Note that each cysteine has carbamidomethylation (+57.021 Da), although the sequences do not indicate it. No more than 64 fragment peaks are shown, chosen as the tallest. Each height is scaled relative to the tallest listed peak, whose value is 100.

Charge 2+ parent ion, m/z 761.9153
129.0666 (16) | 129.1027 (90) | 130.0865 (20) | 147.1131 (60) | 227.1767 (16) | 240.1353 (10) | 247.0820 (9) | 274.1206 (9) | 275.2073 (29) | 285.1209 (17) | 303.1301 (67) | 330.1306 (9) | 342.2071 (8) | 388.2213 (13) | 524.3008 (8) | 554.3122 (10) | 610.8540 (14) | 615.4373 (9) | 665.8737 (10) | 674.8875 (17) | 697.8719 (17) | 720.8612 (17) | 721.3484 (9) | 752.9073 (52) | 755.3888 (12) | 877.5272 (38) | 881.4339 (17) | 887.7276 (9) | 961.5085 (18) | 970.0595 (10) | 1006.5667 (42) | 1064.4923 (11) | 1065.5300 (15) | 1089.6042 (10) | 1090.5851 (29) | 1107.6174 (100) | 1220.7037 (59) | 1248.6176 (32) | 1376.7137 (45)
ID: SSQITEDFRALKK - 0.99
Mods: none; Calculated monoisotopic mass: 1521.8151 Da; Precursor error: +0.6 ppm; Intensity explained: 77%; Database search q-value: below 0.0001; Observed mass: 1521.816 Da
Ion assignments: 1107.6174 = y9, 129.1027 = y1-H2O, 303.1301 = b3, 147.1131 = y1, 1220.7037 = y10, 752.9073 = precursor-H2O++, 1376.7137 = b12, 1006.5667 = y8, 877.5272 = y7, 1248.6176 = b11, 1090.5851 = y9-NH3, 275.2073 = y2, 130.0865 = y1-NH3, 285.1209 = b3-H2O, 674.8875 = y11++, 610.8540 = y10++, 1064.4923 = b9, 1089.6042 = y9-H2O, 665.8737 = y11-H2O++, 554.3122 = y9++, 615.4373 = y5

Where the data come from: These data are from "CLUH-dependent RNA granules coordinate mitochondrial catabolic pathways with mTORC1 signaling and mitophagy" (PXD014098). Species of origin: Mus musculus. The sample: material: primary hepatocytes; genotype: liver-specific Cluh knockout. Protease used: trypsin. Precursors were fragmented using HCD; instrument: Q Exactive.